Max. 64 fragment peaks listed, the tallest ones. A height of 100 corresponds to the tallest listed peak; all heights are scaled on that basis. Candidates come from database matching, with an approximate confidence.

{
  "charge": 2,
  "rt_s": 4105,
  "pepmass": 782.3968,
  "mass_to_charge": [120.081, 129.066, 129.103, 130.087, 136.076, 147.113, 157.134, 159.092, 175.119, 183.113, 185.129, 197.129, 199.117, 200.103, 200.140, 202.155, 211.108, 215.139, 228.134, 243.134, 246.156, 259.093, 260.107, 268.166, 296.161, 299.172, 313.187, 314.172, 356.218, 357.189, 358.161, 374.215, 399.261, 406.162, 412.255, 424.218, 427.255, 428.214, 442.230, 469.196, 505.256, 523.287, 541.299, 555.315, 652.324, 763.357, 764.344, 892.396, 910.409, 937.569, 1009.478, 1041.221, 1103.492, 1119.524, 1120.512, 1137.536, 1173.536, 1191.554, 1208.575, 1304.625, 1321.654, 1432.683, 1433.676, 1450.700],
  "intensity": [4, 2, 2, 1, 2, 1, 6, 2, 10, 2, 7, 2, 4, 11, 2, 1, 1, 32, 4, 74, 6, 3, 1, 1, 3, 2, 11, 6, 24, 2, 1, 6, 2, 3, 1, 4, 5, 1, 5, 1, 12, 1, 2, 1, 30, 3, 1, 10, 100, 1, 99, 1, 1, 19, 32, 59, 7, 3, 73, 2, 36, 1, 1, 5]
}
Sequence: IELAQVEEFMQAR [99%]
Calculated mass: 1562.7763 Da
Mass error: +1.8 ppm
Explained intensity: 95%
Protein match: Aminotransferase class V-fold PLP-dependent enzyme (FUT82_07715, A0A0B7GV82)
Order taken from the database: none
Peaks accounted for: 175.119: y1; 246.156: y2; 374.215: y3; 505.256: y4; 652.324: y5; 910.409: y7; 1009.478: y8; 1137.536: y9; 1208.575: y10; 1321.654: y11; 1450.700: y12; 243.134: b2; 356.218: b3; 427.255: b4; 555.315: b5; 357.189: y3-NH3; 763.357: y6-H2O; 764.344: y6-NH3; 892.396: y7-H2O; 1119.524: y9-H2O; 1120.512: y9-NH3; 1191.554: y10-NH3; 1304.625: y11-NH3; 1432.683: y12-H2O; 1433.676: y12-NH3; 215.139: a2; 399.261: a4; 157.134: internal-LA-CO; 185.129: internal-LA; 200.103: internal-AQ; 200.140: internal-QV-CO; 228.134: internal-QV; 259.093: internal-EE; 260.107: internal-MQ; 296.161: internal-ELA-H2O; 299.172: internal-AQV; 313.187: internal-LAQ; 314.172: internal-ELA; 358.161: internal-VEE; 406.162: internal-EEF; 412.255: internal-LAQV; 428.214: internal-AQVE; 442.230: internal-ELAQ; 120.081: immonium F

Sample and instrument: Conditions of this sample: organism: Treponema phagedenis; material: cell pellet. The proteins underwent trypsin digestion. MS/MS acquired on Q Exactive.